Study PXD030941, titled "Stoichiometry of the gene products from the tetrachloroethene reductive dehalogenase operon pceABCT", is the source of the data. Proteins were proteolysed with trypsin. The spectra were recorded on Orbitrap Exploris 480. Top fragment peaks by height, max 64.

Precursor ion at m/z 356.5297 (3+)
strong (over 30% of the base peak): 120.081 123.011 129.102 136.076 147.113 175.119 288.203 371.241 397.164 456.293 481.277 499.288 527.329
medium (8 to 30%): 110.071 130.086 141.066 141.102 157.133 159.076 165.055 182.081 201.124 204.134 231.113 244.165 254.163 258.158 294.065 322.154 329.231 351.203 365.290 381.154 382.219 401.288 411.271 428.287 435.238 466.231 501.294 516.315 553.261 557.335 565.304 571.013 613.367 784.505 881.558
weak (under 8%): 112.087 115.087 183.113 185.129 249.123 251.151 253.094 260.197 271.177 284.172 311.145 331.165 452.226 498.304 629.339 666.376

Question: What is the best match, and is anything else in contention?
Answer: KLSVSSDFGK (secure, 99%)

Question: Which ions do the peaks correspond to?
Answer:
120.08 imm(F)
129.10 y1-H2O
130.09 y1-NH3
147.11 y1
204.13 y2
351.20 y3
428.29 b4
466.23 y4
553.26 y5